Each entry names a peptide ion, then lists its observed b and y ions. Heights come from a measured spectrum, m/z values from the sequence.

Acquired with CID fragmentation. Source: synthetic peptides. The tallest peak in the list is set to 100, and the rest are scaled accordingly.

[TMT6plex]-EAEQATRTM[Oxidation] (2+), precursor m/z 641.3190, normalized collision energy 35
<peaks>
262.628 | 1 (y4^2)
267.101 | 9 (y2)
359.213 | 35 (b1)
362.176 | 1 (y6^2)
423.202 | 7 (y3)
426.698 | 1 (y7^2)
430.250 | 19 (b2)
462.216 | 4 (y8^2)
508.272 | 71 (b7^2)
524.250 | 7 (y4)
558.796 | 100 (b8^2)
559.292 | 71 (b3)
595.287 | 25 (y5)
687.351 | 25 (b4)
723.345 | 35 (y6)
758.388 | 33 (b5)
852.388 | 12 (y7)
859.436 | 45 (b6)
923.425 | 35 (y8)
1015.537 | 3 (b7)
1116.585 | 4 (b8)
</peaks>

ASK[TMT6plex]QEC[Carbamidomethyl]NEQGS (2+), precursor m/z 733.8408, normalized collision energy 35
<peaks>
291.130 | 4 (y3)
516.334 | 11 (b3)
524.258 | 6 (b7^2)
534.215 | 6 (y5)
588.779 | 18 (b8^2)
644.393 | 73 (b4)
652.809 | 100 (b9^2)
654.806 | 23 (y9^2)
681.319 | 43 (b10^2)
694.246 | 13 (y6)
698.322 | 5 (y10^2)
773.435 | 23 (b5)
823.289 | 6 (y7)
933.466 | 21 (b6)
951.347 | 6 (y8)
1047.509 | 16 (b7)
1176.552 | 25 (b8)
</peaks>

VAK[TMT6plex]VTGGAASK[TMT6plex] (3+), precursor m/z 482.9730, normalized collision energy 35
<peaks>
264.689 | 4 (b3^2)
267.676 | 1 (y3^2)
303.195 | 1 (y4^2)
314.223 | 5 (b4^2)
331.705 | 2 (y5^2)
360.216 | 7 (y6^2)
364.747 | 12 (b5^2)
376.276 | 43 (y1)
393.258 | 21 (b6^2)
410.740 | 18 (y7^2)
421.768 | 19 (b7^2)
457.287 | 85 (b8^2)
460.274 | 16 (y8^2)
463.308 | 100 (y2)
492.806 | 29 (b9^2)
528.371 | 36 (b3)
534.345 | 74 (y3)
536.322 | 33 (b10^2)
605.382 | 13 (y4)
627.439 | 17 (b4)
638.903 | 6 (y9^2)
662.403 | 16 (y5)
719.425 | 31 (y6)
728.487 | 11 (b5)
785.508 | 2 (b6)
820.473 | 8 (y7)
842.530 | 2 (b7)
913.567 | 1 (b8)
</peaks>

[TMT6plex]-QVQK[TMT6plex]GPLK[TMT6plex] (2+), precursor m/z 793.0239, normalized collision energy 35
<peaks>
376.276 | 100 (y1)
457.297 | 5 (b2)
471.810 | 11 (b4^2)
489.360 | 42 (y2)
500.850 | 18 (y5^2)
564.879 | 7 (y6^2)
585.356 | 11 (b3)
586.413 | 11 (y3)
605.390 | 13 (b7^2)
614.413 | 13 (y7^2)
643.434 | 7 (y4)
942.614 | 9 (b4)
999.635 | 13 (b5)
1000.692 | 11 (y5)
1096.688 | 35 (b6)
1209.772 | 51 (b7)
1227.819 | 7 (y7)
</peaks>

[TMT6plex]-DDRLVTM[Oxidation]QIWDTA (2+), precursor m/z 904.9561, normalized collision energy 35
<peaks>
345.197 | 9 (b1)
460.224 | 9 (b2)
602.813 | 9 (b8^2)
659.355 | 11 (b9^2)
729.409 | 4 (b4)
752.395 | 15 (b10^2)
809.908 | 100 (b11^2)
828.478 | 22 (b5)
860.432 | 22 (b12^2)
1076.561 | 2 (b7)
1317.703 | 4 (b9)
1349.688 | 4 (y11)
1464.715 | 4 (y12)
</peaks>